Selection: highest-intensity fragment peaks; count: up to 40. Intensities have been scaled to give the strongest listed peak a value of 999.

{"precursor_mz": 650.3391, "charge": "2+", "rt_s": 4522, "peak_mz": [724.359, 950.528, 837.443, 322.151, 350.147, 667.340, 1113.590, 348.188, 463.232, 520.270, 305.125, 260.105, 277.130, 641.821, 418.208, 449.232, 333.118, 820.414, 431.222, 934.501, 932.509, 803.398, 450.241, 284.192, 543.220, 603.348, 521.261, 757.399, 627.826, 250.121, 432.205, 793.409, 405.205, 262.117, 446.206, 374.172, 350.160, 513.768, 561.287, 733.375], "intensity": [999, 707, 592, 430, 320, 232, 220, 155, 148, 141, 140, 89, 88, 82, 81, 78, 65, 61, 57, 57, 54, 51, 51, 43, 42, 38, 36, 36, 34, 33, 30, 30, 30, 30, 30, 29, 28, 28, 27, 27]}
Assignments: y3 at 348.188, y4 at 449.232, y5 at 520.270, y6 at 667.340, y7 at 724.359, y8 at 837.443, y9 at 950.528, y10 at 1113.590, b2 at 350.147, b3 at 463.232, y4-H2O at 431.222, y4-NH3 at 432.205, y8-NH3 at 820.414, y9-H2O at 932.509, a2 at 322.151, prec-NH3 2+ at 641.821
Rank 1: WYLIGFATNSK
Confidence in the match: 99%
Other possibilities: nothing close
Calculated mass: 1298.6659 Da; Precursor mass error: -1.7 ppm; Explained intensity: 79%; Backbone bonds with an ion: 8 of 10; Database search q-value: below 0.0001; Order taken from the database: N9-K11

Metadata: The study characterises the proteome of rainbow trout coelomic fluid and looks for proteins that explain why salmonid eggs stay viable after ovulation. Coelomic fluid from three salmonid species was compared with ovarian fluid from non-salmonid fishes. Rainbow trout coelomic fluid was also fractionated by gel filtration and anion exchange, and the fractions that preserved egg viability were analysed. Digested with trypsin. Instrument for these spectra: timsTOF Pro.